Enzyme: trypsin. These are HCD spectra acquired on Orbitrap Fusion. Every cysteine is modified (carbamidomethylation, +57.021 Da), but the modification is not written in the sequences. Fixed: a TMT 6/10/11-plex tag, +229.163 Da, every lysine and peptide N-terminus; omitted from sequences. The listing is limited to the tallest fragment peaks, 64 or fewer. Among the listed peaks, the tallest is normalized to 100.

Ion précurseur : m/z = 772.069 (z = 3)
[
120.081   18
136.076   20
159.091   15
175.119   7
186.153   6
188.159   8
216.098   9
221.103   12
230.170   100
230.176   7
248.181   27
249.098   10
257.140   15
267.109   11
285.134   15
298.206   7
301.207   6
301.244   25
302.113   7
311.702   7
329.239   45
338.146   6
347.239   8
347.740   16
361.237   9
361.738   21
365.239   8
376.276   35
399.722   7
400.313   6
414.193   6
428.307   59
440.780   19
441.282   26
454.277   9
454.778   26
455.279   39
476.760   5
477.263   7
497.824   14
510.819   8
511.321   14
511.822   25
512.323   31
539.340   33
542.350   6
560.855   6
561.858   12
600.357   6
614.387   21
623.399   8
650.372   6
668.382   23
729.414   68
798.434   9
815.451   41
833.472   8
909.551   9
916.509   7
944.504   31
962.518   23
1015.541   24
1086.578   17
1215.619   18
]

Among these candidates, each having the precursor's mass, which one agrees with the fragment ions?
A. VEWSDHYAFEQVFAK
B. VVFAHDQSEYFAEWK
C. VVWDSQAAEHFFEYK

It's C: VVWDSQAAEHFFEYK.

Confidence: almost certain
Explained peaks: {"120.081": "imm. F", "136.076": "imm. Y", "159.091": "imm. W", "216.098": "internal SQ", "230.170": "cleaved tag", "249.098": "internal EH-H2O", "257.140": "internal HF-CO", "267.109": "internal EH", "285.134": "internal HF", "301.244": "a1", "302.113": "internal WD", "329.239": "b1", "338.146": "internal AEH", "376.276": "y1", "400.313": "a2", "428.307": "b2", "539.340": "y2", "614.387": "b3", "650.372": "y3-H2O", "668.382": "y3", "729.414": "b4", "798.434": "b5-H2O", "815.451": "y4", "916.509": "a6", "944.504": "b6", "962.518": "y5", "1015.541": "b7", "1086.578": "b8", "1215.619": "b9"}